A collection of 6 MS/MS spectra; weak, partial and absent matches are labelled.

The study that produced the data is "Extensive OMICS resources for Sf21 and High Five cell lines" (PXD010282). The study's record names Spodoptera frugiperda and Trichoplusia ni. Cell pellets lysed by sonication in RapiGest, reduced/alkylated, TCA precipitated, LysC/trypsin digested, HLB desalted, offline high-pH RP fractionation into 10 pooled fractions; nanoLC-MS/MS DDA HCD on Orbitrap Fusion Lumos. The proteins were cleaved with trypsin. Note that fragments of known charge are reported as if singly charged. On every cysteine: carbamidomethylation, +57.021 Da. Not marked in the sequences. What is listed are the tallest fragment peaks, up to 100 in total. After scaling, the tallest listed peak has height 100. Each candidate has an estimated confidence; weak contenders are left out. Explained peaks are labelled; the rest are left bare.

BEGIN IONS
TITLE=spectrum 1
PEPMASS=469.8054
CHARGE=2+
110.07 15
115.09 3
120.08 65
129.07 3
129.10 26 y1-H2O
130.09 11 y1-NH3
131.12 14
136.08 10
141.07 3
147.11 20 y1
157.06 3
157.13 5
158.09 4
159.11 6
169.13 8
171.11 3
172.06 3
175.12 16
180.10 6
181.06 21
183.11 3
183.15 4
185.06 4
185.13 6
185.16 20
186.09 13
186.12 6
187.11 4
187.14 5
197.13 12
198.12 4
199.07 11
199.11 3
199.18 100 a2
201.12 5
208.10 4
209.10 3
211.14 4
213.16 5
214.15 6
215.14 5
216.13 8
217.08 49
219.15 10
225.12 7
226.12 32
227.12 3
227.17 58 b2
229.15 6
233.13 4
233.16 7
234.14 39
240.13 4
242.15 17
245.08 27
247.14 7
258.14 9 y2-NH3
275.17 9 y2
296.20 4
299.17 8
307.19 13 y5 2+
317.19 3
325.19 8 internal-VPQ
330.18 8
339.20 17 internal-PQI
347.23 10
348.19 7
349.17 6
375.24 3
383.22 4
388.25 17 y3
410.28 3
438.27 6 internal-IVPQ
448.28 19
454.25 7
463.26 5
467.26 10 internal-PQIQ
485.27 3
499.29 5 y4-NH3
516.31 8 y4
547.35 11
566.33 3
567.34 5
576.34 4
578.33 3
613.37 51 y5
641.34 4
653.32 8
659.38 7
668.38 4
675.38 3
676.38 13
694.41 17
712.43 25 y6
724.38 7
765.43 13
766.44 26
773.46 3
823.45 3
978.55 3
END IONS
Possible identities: {"LIVPQIQK": "95%"}
Modifications: none; Backbone bonds with an ion: 6 of 7; Precursor neutral mass: 937.596 Da

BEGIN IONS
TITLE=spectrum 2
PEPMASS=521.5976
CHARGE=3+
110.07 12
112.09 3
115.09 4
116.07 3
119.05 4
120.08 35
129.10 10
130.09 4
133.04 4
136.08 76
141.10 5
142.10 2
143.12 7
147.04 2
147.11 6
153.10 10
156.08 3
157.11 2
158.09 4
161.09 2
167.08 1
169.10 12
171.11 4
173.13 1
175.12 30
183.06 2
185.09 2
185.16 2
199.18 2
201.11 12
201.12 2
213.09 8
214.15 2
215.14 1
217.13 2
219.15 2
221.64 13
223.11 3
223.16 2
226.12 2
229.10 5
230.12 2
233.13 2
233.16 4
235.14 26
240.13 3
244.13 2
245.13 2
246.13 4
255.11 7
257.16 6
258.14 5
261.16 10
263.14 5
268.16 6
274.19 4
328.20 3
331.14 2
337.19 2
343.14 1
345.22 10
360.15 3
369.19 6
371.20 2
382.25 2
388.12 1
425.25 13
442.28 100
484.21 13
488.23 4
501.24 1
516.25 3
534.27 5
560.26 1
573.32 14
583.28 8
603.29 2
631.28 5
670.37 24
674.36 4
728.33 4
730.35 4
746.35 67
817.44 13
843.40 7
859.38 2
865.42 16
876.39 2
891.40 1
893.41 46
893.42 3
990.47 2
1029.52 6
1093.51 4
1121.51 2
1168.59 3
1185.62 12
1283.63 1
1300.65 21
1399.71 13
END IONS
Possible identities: no peptide assigned
Precursor neutral mass: 1561.771 Da

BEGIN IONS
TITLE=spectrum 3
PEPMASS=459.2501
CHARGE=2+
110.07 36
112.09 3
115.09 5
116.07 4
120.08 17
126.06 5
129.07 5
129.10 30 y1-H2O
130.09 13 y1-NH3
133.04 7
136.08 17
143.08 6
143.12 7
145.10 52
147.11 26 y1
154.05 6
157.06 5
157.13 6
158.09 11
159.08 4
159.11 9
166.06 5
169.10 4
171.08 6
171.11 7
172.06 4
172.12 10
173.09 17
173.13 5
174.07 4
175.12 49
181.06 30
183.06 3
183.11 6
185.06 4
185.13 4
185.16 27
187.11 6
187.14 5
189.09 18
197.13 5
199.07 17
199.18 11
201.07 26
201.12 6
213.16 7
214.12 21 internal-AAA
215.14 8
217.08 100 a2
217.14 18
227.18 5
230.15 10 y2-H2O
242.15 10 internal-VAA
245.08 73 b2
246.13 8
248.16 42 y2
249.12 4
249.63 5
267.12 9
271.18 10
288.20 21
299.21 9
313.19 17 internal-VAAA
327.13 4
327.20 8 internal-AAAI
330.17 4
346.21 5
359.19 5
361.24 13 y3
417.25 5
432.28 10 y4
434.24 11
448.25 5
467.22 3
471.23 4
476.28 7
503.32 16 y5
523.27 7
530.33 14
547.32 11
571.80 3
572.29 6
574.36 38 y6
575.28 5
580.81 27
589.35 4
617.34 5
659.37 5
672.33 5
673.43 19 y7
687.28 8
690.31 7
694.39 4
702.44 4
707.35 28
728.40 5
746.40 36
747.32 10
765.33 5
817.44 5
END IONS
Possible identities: {"DEVAAAITK": "99%"}
Modifications: none; Backbone bonds with an ion: 7 of 8; Precursor neutral mass: 916.486 Da

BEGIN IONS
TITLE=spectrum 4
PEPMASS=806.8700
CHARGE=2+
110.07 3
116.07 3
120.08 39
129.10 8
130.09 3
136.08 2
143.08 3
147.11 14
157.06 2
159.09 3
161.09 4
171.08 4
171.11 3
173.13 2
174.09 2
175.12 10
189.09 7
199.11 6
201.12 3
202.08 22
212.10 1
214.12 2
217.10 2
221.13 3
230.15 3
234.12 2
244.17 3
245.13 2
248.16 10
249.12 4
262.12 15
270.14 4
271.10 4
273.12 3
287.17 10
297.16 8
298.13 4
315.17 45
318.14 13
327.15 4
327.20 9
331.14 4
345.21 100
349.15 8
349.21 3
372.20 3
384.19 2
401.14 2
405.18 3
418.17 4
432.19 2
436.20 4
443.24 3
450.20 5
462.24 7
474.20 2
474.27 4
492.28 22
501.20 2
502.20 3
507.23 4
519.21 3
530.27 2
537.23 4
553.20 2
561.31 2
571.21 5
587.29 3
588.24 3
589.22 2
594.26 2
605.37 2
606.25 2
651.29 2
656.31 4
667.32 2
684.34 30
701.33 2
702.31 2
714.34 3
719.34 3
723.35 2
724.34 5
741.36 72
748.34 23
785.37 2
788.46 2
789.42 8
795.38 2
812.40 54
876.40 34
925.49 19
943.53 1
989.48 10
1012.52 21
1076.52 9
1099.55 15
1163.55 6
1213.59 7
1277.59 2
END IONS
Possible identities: unknown
Precursor neutral mass: 1611.725 Da

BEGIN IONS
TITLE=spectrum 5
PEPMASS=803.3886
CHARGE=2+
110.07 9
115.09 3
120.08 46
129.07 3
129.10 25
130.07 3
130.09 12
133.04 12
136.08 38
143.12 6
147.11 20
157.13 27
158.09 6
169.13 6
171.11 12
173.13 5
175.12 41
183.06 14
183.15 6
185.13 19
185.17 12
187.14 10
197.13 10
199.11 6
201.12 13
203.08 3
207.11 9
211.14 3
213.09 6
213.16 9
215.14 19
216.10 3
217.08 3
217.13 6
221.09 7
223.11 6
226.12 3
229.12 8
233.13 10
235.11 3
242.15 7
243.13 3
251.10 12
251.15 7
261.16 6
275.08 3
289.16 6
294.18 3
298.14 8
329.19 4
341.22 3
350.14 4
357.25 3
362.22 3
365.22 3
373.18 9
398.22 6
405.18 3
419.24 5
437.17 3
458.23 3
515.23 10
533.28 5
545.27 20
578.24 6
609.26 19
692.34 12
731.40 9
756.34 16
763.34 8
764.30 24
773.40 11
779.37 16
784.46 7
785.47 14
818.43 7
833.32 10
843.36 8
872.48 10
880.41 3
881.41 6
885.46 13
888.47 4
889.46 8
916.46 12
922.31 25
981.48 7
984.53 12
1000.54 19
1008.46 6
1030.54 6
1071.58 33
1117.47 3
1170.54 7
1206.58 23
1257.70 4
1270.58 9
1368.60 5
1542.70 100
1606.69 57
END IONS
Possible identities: no confident match
Precursor neutral mass: 1604.763 Da

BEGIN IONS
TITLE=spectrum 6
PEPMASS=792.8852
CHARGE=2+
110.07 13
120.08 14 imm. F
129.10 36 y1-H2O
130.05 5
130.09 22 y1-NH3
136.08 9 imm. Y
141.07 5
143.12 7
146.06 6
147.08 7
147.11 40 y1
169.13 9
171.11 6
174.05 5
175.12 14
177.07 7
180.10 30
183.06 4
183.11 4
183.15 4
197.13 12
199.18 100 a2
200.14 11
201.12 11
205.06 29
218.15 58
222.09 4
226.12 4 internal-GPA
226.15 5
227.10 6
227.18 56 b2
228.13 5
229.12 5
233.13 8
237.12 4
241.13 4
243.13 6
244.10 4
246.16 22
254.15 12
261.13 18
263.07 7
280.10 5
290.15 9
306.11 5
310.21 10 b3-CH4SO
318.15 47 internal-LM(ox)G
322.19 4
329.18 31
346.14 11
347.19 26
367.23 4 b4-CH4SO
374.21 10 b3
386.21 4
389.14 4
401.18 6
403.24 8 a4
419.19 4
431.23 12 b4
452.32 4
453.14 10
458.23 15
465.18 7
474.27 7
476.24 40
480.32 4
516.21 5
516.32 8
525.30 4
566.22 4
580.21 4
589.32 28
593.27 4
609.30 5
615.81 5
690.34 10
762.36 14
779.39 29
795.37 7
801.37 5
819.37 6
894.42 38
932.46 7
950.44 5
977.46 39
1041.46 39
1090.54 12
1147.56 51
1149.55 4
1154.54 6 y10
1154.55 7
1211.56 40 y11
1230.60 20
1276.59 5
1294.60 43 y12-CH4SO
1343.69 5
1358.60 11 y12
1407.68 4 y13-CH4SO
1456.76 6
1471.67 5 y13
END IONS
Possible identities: {"LLM(ox)GPAFPTDYSEK": "30%"}
Precursor neutral mass: 1583.756 Da